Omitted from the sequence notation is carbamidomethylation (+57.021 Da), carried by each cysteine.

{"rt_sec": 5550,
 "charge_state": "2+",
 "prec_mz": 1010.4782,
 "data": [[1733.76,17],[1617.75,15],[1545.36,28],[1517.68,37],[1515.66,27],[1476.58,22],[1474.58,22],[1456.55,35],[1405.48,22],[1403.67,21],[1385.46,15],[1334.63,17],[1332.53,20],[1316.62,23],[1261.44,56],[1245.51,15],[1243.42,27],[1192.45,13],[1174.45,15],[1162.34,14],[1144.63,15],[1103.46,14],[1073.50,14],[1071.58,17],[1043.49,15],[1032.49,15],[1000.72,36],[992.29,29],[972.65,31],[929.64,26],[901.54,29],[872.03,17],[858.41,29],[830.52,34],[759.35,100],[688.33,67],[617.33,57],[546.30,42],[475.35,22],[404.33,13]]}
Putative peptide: GGYGGLGRGSDAAAAAAAAADGGR
Posterior probability: 75%
Alternative assignments: GYGGLGRGGDSAAAAAAAAADGGR (prob. 15%)
Another sequence also explains some of the peaks.
Ion assignments for the leading candidate: {"y9": 759.35, "y8": 688.33, "y7": 617.33, "b15": 1261.44, "y6": 546.30, "b18-H2O": 1456.55, "y10": 830.52, "y12": 972.65, "y11": 901.54, "y18": 1515.66, "b15-H2O": 1243.42, "y5": 475.35, "b18": 1474.58, "b17": 1403.67, "b16": 1332.53, "y21++": 872.03, "y15": 1245.51, "y13": 1043.49, "b17-H2O": 1385.46, "y4": 404.33}

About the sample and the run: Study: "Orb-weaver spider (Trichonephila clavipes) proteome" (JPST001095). The sample was taken from Trichonephila clavipes. Sample conditions: material: dragline silk. The proteins were cleaved with trypsin. Analysis was carried out on LTQ Orbitrap. Fragment tolerance: 0.5 m/z.